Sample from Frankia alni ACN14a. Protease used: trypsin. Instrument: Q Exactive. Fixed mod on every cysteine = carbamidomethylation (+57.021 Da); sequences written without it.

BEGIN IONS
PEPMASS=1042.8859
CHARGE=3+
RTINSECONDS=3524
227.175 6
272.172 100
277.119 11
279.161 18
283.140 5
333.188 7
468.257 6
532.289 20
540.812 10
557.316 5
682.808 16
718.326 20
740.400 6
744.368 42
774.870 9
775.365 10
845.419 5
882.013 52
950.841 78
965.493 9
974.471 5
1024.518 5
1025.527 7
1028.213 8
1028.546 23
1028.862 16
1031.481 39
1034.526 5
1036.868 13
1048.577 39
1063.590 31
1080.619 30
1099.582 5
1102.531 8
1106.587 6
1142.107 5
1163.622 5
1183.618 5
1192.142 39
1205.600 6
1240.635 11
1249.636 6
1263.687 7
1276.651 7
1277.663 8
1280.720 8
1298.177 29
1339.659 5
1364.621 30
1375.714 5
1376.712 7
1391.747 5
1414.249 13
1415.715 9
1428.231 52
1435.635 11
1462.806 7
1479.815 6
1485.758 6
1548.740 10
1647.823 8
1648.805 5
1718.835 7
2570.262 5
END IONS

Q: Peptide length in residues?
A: 28 residues.

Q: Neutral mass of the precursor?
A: By the relation M = (m/z − 1.00728) × 3, M is 3125.636 Da.

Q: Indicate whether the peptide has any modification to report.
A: No, nothing to report.

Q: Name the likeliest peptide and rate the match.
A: FEVRPDTADAFDALVAQTVPLIAEREPR
How sure: highly likely, 90%

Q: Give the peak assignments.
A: 272.172: y2, 950.841: y26^3, 882.013: y16^2, 1428.231: b26^2, 744.368: b6, 1192.142: y22^2, 1048.577: y19^2, 1031.481: b9, 1063.590: y9-NH3, 1364.621: b12, 1080.619: y9, 1298.177: y24^2, 532.289: b4, 718.326: b13^2, 279.161: y4^2, 682.808: b12^2, 1036.868: prec-H2O^3, 277.119: b2, 1240.635: y23-H2O^2, 1435.635: b13, 775.365: b14^2 13C, 1548.740: b14, 540.812: y9^2, 774.870: b14^2, 1102.531: b10, 1647.823: b15, 1280.720: y11, 1276.651: b24-H2O^2, 1462.806: y13-NH3, 1263.687: y11-NH3, 1718.835: b16, 227.175: int LI, 1249.636: y23^2, 1479.815: y13, 468.257: int VRPD, 557.316: y4, 845.419: b7, 1391.747: y12-NH3, 1183.618: y22-NH3^2, 974.471: b18^2